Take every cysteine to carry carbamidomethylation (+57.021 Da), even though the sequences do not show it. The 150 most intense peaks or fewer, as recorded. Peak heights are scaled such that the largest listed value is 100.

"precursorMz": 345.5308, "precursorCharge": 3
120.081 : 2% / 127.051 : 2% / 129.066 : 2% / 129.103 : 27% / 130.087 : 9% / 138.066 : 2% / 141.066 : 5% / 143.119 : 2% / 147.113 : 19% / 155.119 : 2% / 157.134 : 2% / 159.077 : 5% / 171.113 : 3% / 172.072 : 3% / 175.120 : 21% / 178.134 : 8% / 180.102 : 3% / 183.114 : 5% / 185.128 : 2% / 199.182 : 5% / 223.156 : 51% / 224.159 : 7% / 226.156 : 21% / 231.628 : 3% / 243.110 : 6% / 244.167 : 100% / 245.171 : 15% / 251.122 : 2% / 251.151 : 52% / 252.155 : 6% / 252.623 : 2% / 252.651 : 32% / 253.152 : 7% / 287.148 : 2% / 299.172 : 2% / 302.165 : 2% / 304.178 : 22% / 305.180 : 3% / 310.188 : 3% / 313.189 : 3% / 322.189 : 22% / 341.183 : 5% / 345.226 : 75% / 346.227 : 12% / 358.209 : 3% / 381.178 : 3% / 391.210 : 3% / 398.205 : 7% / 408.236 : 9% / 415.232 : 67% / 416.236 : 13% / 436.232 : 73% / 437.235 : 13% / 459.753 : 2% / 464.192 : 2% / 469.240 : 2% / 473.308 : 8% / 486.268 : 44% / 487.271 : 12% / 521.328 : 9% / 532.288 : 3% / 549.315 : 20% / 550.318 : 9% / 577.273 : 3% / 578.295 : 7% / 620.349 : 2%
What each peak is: 129.066: int(AG); 129.103: y1-H2O+; 130.087: y1-NH3+; 147.113: y1+; 157.134: int(IA-CO); 172.072: int(GN); 185.128: int(IA); 223.156: a2+; 224.159: a2+ isotope; 226.156: y2-H2O+; 243.110: int(AGN); 244.167: y2+; 245.171: y2+ isotope; 251.151: b2+; 252.155: b2+ isotope; 299.172: int(IAN); 302.165: b6-NH3++; 304.178: b3-H2O+; 305.180: b3-H2O+ isotope; 322.189: b3+; 341.183: y3-NH3+; 358.209: y3+; 398.205: y4-NH3+; 408.236: a4+; 415.232: y4+; 416.236: y4+ isotope; 436.232: b4+; 437.235: b4+ isotope; 469.240: y5-NH3+; 486.268: y5+; 487.271: y5+ isotope; 532.288: b5-NH3+; 549.315: b5+; 550.318: b5+ isotope; 620.349: b6+
Peptide call: HIANLAGNPK
Assignment confidence: 0.99
Competing matches: -
Mods: none | Precursor mass error: +3.6 ppm | Matched intensity: 73% | Backbone bonds with an ion: 8 of 9

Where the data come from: Sample source (organism): Arabidopsis thaliana. Cleavage enzyme: trypsin. The peptides were measured on Q Exactive.